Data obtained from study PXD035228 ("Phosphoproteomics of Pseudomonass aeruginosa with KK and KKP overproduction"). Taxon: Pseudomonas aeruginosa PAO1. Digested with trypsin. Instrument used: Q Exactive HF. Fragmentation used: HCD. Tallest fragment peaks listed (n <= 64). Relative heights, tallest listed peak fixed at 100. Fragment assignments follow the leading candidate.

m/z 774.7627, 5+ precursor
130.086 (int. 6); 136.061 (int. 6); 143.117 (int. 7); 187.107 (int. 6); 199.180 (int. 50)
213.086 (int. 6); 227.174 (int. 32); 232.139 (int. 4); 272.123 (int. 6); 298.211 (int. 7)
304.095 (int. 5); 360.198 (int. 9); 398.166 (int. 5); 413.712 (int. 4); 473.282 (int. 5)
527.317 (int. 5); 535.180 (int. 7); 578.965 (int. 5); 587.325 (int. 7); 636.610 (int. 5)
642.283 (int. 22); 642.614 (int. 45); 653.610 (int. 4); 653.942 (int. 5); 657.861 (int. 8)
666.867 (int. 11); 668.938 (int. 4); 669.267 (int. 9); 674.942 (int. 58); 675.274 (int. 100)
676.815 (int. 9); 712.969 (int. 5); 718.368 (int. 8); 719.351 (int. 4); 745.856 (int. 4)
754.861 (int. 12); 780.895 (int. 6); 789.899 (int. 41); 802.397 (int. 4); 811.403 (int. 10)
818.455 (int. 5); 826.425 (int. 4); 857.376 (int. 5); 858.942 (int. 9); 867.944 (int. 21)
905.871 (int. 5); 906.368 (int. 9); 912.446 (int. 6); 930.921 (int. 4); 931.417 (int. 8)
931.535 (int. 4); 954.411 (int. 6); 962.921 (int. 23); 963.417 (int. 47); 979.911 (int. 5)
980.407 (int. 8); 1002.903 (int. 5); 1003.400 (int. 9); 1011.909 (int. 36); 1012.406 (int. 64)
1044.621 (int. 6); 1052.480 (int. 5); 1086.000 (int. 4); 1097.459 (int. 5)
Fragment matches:
- y19³⁺ isotope, 675.27
- y19²⁺ isotope, 1012.41
- y19³⁺, 674.94
- a2, 199.18
- y19-H3PO4²⁺ isotope, 963.42
- b16²⁺, 789.90
- y19²⁺, 1011.91
- b2, 227.17
- y19-H3PO4²⁺, 962.92
- b18²⁺, 867.94
- b14²⁺, 666.87
- b18-H2O²⁺, 858.94
- y19-NH3²⁺, 1003.40
- y17²⁺ isotope, 906.37
- y4, 360.20
- y19-CH4SO²⁺ isotope, 980.41
- b14-H2O²⁺, 657.86
- y7, 718.37
- b3, 298.21
- y6, 587.33
- b16-H2O²⁺, 780.90
- b10, 1044.62
- int(PD), 213.09
- y9, 912.45
- int(DVG), 272.12
- b5, 527.32
- y17²⁺, 905.87
- y5, 473.28
- b8, 818.46
- int(GMD), 304.10
- int(PDGQ), 398.17
- y19-CH4SO²⁺, 979.91
- y19-H2O²⁺, 1002.90
- b9, 931.54
- y2, 232.14
Likeliest peptide: LLATQPHGLISGSGMDVGLPDGQM[Oxidation]GNS[Phospho]EVGHMNLGAGR (0.90)
Modifications: oxidation on M24 and phosphorylation on S27
Theoretical neutral mass: 3868.7696 Da
Share of listed intensity explained: 74%
Cleavages seen: 17 of 37
From protein: 2,3-bisphosphoglycerate-independent phosphoglycerate mutase (gpmI, Q9HU53)